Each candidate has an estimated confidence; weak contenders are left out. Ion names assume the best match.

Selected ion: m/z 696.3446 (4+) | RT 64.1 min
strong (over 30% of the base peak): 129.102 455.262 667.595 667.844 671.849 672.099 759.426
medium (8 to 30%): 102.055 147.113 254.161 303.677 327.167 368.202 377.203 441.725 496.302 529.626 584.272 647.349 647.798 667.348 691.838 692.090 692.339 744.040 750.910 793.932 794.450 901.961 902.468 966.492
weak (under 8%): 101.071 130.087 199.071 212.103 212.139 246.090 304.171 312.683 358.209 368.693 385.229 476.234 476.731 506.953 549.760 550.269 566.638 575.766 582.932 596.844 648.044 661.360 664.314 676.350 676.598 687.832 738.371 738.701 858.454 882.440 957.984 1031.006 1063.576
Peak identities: 147.113 y(1) | 358.209 y(3) | 455.262 y(4) | 596.844 y(10)²⁺ | 661.360 y(11)²⁺ | 759.426 y(13)²⁺ | 254.161 b(2) | 368.202 b(3) | 496.302 b(4) | 312.683 b(5)²⁺ | 377.203 b(6)²⁺ | 882.440 b(7) | 441.725 b(7)²⁺ | 549.760 b(9)²⁺ | 582.932 b(14)³⁺ | 129.102 y(1)-H2O | 130.087 y(1)-NH3 | 750.910 y(13)-NH3²⁺ | 793.932 y(14)-H3PO4²⁺ | 858.454 y(15)-H3PO4²⁺ | 901.961 y(16)-H3PO4²⁺ | 966.492 y(17)-H3PO4²⁺ | 1031.006 y(18)-H3PO4²⁺ | 303.677 b(5)-H2O²⁺ | 304.171 b(5)-NH3²⁺ | 368.693 b(6)-NH3²⁺ | 476.234 b(8)-H2O²⁺ | 476.731 b(8)-NH3²⁺ | 584.272 b(10)-H3PO4²⁺ | 671.849 prec-H3PO4⁴⁺ | 691.838 prec-H2O⁴⁺ | 692.090 prec-NH3⁴⁺ | 212.103 internal-PN | 101.071 Q immonium | 102.055 E immonium | 672.099 prec-H3PO4⁴⁺+i | 692.339 prec-NH3⁴⁺+i | 902.468 y(16)-H3PO4²⁺+i
Best match: RPNKQEESES(ph)PVERPLKENPPNK (0.98)
PTMs: phosphorylation on S10 | Elemental formula: C114H189N36O43P | Error: +1.7 ppm | Cleavages seen: 14 of 22 | Source protein: SRSF protein kinase 1 (SRPK1, Q96SB4) | Position in protein: 302-324 | Precursor neutral mass: 2781.349 Da

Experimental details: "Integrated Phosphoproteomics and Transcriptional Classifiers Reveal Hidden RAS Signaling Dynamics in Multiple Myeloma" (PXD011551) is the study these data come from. Derived from Homo sapiens. Recorded for this sample: health: multiple myeloma; strain: AMO-1; extract: phosphopeptide enrichment (Fe3+-IMAC). Digestion of the proteins employed trypsin. Acquisition: HCD on Q Exactive Plus.